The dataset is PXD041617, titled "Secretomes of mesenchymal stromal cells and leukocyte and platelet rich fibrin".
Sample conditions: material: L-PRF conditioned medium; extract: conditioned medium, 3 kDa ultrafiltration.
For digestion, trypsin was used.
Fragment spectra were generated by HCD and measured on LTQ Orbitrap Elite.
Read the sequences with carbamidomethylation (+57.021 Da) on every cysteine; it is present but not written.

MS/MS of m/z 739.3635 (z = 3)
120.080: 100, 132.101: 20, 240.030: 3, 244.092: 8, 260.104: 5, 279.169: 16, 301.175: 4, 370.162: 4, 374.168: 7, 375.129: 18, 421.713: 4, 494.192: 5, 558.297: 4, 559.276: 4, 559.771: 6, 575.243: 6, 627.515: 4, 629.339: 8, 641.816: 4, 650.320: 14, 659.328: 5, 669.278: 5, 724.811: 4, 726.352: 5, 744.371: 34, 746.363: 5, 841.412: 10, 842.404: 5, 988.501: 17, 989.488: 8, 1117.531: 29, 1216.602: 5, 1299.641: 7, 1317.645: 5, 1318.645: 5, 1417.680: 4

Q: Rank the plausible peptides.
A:
  KGICVADPFEVTVMQDFFI, 0.99

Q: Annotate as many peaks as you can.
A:
  132.101 y1 +I
  279.169 y2 +F
  558.297 b5
  629.339 b6 +A
  744.371 b7 +D
  841.412 b8 +P
  988.501 b9 +F
  1117.531 b10 +E
  559.276 b10^2+
  1216.602 b11 +V
  1317.645 b12 +T
  659.328 b12^2+
  726.352 b7-H2O
  1299.641 b12-H2O
  650.320 b12-H2O^2+
  244.092 internal QD
  260.104 internal CV
  374.168 internal PFE
  120.080 immonium F
  1318.645 b12 isotope

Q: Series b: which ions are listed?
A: b5, b6, b7, b8, b9, b10, b11 and b12.

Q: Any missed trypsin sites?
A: 1 (after K1).